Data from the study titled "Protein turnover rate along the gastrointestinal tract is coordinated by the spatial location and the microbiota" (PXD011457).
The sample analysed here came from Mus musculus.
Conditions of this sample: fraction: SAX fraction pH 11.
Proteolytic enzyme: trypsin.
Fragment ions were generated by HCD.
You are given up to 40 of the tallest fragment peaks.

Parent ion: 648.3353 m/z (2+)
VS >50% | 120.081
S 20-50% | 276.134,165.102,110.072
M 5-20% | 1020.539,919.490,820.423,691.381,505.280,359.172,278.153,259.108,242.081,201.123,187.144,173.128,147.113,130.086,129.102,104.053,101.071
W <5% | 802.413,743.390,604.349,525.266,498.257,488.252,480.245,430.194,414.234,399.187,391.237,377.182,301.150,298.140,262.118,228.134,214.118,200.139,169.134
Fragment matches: immonium Q = 101.071, immonium M = 104.053, immonium F = 120.081, y1-H2O = 129.102, y1-NH3 = 130.086, y1 = 147.113, int. TV-CO = 173.128, int. NL-CO = 200.139, int. TV = 201.123, int. VN = 214.118, int. NL = 228.134, b2-NH3 = 259.108, b2 = 276.134, y2 = 278.153, int. SVN = 301.150, b3-H2O = 359.172, b3 = 377.182, y3 = 391.237, int. SVNL = 414.234, int. ESVN = 430.194, y4-NH3 = 488.252, y4 = 505.280, y5 = 604.349, y6 = 691.381, y7-H2O = 802.413, y7 = 820.423, y8 = 919.490, y9 = 1020.539
Putative peptide: FQTVESVNLMK
Assignment confidence: 0.99
Alternatives: -
Calculated mass: 1294.6591 Da | Error: -2.4 ppm | Matched intensity: 75% | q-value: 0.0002 | Protein's organism: Mus musculus | Precursor neutral mass: 1294.656 Da | Order taken from the database: F1-Q2